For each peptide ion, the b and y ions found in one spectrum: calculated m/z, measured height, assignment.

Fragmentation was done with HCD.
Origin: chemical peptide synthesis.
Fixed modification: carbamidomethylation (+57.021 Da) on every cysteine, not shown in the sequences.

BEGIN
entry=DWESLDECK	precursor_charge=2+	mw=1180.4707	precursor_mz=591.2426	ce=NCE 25
|#|m/z|norm. int.|label|
|:-:|:-:|:-:|:-:|
|1|147.113|3|y1|
|2|302.114|65|b2|
|3|307.143|12|y2|
|4|332.652|1|y5++|
|5|431.156|15|b3|
|6|436.186|7|y3|
|7|440.689|1|y7++|
|8|518.188|4|b4|
|9|533.729|3|y8++|
|10|551.213|22|y4|
|11|631.272|1|b5|
|12|664.297|16|y5|
|13|746.299|1|b6|
|14|751.329|79|y6|
|15|875.342|1|b7|
|16|880.372|100|y7|
|17|1035.372|1|b8|
END

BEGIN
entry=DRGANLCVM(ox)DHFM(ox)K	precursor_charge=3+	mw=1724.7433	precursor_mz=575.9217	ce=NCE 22
|#|m/z|norm. int.|label|
|:-:|:-:|:-:|:-:|
|1|147.113|13|y1|
|2|289.641|16|y4++|
|3|294.148|14|y2|
|4|314.164|21|b6++|
|5|394.179|10|b7++|
|6|420.673|16|y6++|
|7|441.217|12|y3|
|8|443.714|13|b8++|
|9|470.207|19|y7++|
|10|514.237|36|b5|
|11|550.222|20|y8++|
|12|627.321|72|b6|
|13|643.274|58|b11++|
|14|693.302|20|y5|
|15|716.808|47|b12++|
|16|787.352|37|b7|
|17|790.326|100|b13++|
|18|840.338|51|y6|
|19|939.406|48|y7|
|20|1099.437|15|y8|
END

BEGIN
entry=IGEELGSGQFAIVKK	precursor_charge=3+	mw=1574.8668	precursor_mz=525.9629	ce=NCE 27
|#|m/z|norm. int.|label|
|:-:|:-:|:-:|:-:|
|1|147.113|4|y1|
|2|171.113|11|b2|
|3|275.208|5|y2|
|4|279.702|1|y5++|
|5|300.155|4|b3|
|6|353.237|2|y6++|
|7|374.276|5|y3|
|8|417.266|1|y7++|
|9|429.198|6|b4|
|10|445.777|2|y8++|
|11|487.360|5|y4|
|12|489.293|3|y9++|
|13|517.803|20|y10++|
|14|542.282|2|b5|
|15|558.397|6|y5|
|16|574.345|17|y11++|
|17|599.304|1|b6|
|18|638.867|14|y12++|
|19|686.336|1|b7|
|20|703.388|22|y13++|
|21|705.466|6|y6|
|22|731.899|100|y14++|
|23|833.524|1|y7|
|24|871.416|2|b9|
|25|890.546|2|y8|
|26|977.578|2|y9|
|27|1018.484|1|b10|
|28|1034.599|6|y10|
|29|1089.521|1|b11|
|30|1147.683|1|y11|
END

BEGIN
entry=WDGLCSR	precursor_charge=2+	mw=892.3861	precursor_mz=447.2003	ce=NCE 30
|#|m/z|norm. int.|label|
|:-:|:-:|:-:|:-:|
|1|175.119|10|y1|
|2|262.151|11|y2|
|3|268.136|1|y4++|
|4|302.114|7|b2|
|5|359.135|4|b3|
|6|422.182|37|y3|
|7|535.266|19|y4|
|8|592.287|100|y5|
|9|707.314|100|y6|
END

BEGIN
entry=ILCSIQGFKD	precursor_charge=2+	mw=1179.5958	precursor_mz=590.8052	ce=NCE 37
|#|m/z|norm. int.|label|
|:-:|:-:|:-:|:-:|
|1|134.045|4|y1|
|2|227.175|74|b2|
|3|262.140|100|y2|
|4|354.190|1|y6++|
|5|387.206|21|b3|
|6|409.208|21|y3|
|7|466.230|86|y4|
|8|474.238|9|b4|
|9|477.721|4|y8++|
|10|524.286|1|b9++|
|11|587.322|1|b5|
|12|594.288|43|y5|
|13|707.372|28|y6|
|14|794.404|58|y7|
|15|954.435|94|y8|
|16|1067.519|29|y9|
END

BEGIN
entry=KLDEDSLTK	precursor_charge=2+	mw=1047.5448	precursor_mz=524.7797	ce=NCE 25
|#|m/z|norm. int.|label|
|:-:|:-:|:-:|:-:|
|1|147.113|34|y1|
|2|242.186|19|b2|
|3|248.160|28|y2|
|4|344.661|1|b6++|
|5|357.213|16|b3|
|6|361.245|3|y3|
|7|448.277|40|y4|
|8|451.727|5|b8++|
|9|460.732|2|y8++|
|10|486.256|4|b4|
|11|563.304|11|y5|
|12|601.283|29|b5|
|13|688.315|5|b6|
|14|692.346|21|y6|
|15|801.399|20|b7|
|16|807.373|96|y7|
|17|902.447|26|b8|
|18|920.457|100|y8|
END

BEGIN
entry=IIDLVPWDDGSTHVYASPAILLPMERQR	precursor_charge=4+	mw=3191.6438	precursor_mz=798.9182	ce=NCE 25
|#|m/z|norm. int.|label|
|:-:|:-:|:-:|:-:|
|1|175.119|1|y1|
|2|227.175|5|b2|
|3|230.143|1|y3++|
|4|342.202|16|b3|
|5|408.711|1|y6++|
|6|455.286|10|b4|
|7|459.279|1|y3|
|8|554.355|6|b5|
|9|705.898|1|y12++|
|10|709.377|2|y19+++|
|11|741.417|1|y13++|
|12|747.720|1|y20+++|
|13|786.062|2|y21+++|
|14|816.414|1|y6|
|15|822.948|4|y14++|
|16|848.088|3|y22+++|
|17|872.482|2|y15++|
|18|880.439|100|y23+++|
|19|913.462|11|y24+++|
|20|941.012|3|y16++|
|21|951.157|1|y25+++|
|22|989.499|5|y26+++|
|23|991.536|1|y17++|
|24|1035.052|1|y18++|
|25|1063.562|3|y19++|
|26|1121.076|1|y20++|
|27|1178.589|2|y21++|
|28|1271.629|1|y22++|
|29|1320.155|4|y23++|
END

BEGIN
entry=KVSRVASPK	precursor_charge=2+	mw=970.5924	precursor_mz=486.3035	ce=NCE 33
|#|m/z|norm. int.|label|
|:-:|:-:|:-:|:-:|
|1|147.113|64|y1|
|2|228.171|8|b2|
|3|244.166|100|y2|
|4|331.198|15|y3|
|5|364.724|11|b7++|
|6|413.251|20|b8++|
|7|422.256|12|y8++|
|8|641.409|26|b6|
|9|728.441|67|b7|
|10|744.436|73|y7|
|11|825.494|13|b8|
|12|843.505|90|y8|
END

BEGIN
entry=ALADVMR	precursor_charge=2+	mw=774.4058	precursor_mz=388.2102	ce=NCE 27
|#|m/z|norm. int.|label|
|:-:|:-:|:-:|:-:|
|1|175.119|11|y1|
|2|185.128|21|b2|
|3|256.166|1|b3|
|4|306.159|4|y2|
|5|352.692|1|y6++|
|6|405.228|23|y3|
|7|520.255|21|y4|
|8|591.292|100|y5|
|9|704.376|4|y6|
END

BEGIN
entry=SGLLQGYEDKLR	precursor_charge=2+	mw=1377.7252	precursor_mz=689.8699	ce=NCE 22
|#|m/z|norm. int.|label|
|:-:|:-:|:-:|:-:|
|1|145.061|1|b2|
|2|175.119|14|y1|
|3|258.145|79|b3|
|4|288.203|7|y2|
|5|371.229|39|b4|
|6|416.298|24|y3|
|7|499.287|24|b5|
|8|504.759|29|y8++|
|9|531.325|10|y4|
|10|556.309|5|b6|
|11|561.301|70|y9++|
|12|617.843|23|y10++|
|13|646.354|10|y11++|
|14|660.367|19|y5|
|15|719.372|5|b7|
|16|823.431|16|y6|
|17|848.415|3|b8|
|18|880.452|100|y7|
|19|963.442|10|b9|
|20|1008.511|55|y8|
|21|1091.537|1|b10|
|22|1121.595|13|y9|
|23|1204.621|5|b11|
END